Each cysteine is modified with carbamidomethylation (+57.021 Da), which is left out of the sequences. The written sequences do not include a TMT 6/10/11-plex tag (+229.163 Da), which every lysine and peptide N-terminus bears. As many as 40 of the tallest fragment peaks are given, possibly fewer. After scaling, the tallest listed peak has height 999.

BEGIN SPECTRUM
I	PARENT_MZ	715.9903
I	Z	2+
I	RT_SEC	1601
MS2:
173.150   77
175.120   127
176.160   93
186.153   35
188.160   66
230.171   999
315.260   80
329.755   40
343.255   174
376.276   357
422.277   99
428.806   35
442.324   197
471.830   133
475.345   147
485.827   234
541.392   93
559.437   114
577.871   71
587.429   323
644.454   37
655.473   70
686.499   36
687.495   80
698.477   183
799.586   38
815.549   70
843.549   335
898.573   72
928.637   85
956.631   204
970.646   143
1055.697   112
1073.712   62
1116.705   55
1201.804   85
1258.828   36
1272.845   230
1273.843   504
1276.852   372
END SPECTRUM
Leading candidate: KGAQIVK
Probability correct: 95%
Elemental formula: C57[13C]12H122N13[15N]3O15
Mass error: +5.0 ppm
Bond coverage: 5 of 6
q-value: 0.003
Organism: Mus musculus
Neutral mass: 1429.966 Da
Explained peaks: 230.171: tag ion; 376.276: y1; 422.277: b4^2+; 475.345: y2; 559.437: a1; 587.429: b1; 644.454: b2; 687.495: a3; 698.477: y4-H2O; 815.549: a4; 843.549: b4; 928.637: a5; 956.631: b5; 1055.697: b6

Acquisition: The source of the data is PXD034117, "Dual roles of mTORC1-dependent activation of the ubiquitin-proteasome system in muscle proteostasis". The origin of the sample is Mus musculus. Sample conditions: material: skeletal muscle. Proteolysis was carried out with trypsin. MS instrument: Q Exactive HF.